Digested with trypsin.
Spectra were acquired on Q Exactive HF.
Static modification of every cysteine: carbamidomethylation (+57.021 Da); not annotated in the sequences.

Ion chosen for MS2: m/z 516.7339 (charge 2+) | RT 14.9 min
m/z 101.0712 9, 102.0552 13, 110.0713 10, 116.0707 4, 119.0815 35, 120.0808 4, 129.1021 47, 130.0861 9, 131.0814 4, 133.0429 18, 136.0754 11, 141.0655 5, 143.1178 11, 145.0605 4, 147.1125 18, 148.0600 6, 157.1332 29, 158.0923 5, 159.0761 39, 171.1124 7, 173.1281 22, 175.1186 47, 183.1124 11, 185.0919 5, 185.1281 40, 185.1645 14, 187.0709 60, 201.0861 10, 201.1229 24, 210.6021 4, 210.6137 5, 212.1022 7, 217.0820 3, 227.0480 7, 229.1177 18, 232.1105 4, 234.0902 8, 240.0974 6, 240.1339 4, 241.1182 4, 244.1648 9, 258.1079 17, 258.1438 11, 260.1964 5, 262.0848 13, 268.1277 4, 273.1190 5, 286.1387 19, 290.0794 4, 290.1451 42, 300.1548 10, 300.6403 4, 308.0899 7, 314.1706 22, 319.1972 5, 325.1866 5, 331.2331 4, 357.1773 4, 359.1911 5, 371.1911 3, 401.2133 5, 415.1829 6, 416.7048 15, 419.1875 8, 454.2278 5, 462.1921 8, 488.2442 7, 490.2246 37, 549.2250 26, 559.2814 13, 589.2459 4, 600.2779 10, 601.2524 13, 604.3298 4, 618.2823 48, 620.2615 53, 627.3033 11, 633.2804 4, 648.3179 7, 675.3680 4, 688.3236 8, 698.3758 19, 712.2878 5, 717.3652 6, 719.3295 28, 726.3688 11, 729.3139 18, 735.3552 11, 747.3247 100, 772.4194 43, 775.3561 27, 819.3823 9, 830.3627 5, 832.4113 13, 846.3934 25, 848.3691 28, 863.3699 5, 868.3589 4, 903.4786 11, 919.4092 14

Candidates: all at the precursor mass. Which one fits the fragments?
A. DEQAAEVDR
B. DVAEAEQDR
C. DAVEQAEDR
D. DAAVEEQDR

The answer is DAVEQAEDR, option C.

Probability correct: 0.99
Annotation: {"y(1)": 175.1186, "y(2)": 290.1451, "y(3)": 419.1875, "y(4)": 490.2246, "y(5)": 618.2823, "y(6)": 747.3247, "y(7)": 846.3934, "b(2)": 187.0709, "b(3)": 286.1387, "b(4)": 415.1829, "y(1)-NH3": 158.0923, "y(2)-NH3": 273.1190, "y(5)-H2O": 600.2779, "y(5)-NH3": 601.2524, "y(5)-H2O 2+": 300.6403, "y(6)-H2O": 729.3139, "b(3)-H2O": 268.1277, "a(2)": 159.0761, "a(3)": 258.1438, "internal AVE": 300.1548, "internal VEQ": 357.1773, "Imm-Q": 101.0712, "Imm-E": 102.0552}